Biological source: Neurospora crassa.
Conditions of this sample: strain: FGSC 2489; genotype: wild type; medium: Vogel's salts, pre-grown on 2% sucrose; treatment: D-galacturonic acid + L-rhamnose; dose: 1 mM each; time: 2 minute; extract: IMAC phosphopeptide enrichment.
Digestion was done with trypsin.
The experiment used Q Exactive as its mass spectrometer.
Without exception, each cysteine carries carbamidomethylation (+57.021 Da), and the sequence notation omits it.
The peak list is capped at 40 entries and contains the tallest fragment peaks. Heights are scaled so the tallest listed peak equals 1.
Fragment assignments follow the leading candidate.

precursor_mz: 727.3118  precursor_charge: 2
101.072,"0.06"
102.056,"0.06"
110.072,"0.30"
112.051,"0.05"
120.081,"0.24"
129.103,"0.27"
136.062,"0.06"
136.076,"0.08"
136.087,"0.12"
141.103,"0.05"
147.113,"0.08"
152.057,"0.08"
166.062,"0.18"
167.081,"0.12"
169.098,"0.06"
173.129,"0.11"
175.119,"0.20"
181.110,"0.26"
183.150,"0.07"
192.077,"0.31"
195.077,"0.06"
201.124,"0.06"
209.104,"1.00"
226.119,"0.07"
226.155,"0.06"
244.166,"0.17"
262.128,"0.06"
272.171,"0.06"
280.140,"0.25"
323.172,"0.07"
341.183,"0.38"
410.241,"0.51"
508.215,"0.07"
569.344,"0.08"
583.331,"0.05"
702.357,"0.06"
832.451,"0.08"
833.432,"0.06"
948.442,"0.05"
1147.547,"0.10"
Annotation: 147.113 -> y1 +K; 244.166 -> y2 +P; 508.215 -> y4 +PS[+79.9663]; 209.104 -> b2 +AH; 280.140 -> b3 +A; 129.103 -> y1-H2O; 226.155 -> y2-H2O; 410.241 -> y4-H3PO4; 948.442 -> y8-H3PO4; 1147.547 -> y10-H3PO4; 262.128 -> b3-H2O; 181.110 -> a2; 101.072 -> imm(Q); 102.056 -> imm(E); 110.072 -> imm(H); 120.081 -> imm(F)
Peptide call: AHAQDFFEPS[+79.9663]PK (99%)
Calculated monoisotopic mass: 1452.6075 Da | Precursor error: +1.1 ppm | Explained intensity: 58% | Cleavages seen: 5 of 11 | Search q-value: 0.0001 | Taxon: Neurospora crassa | Observed mass: 1452.609 Da | Stretches of unproven order: A1-H2, Q4-E8, P9-S10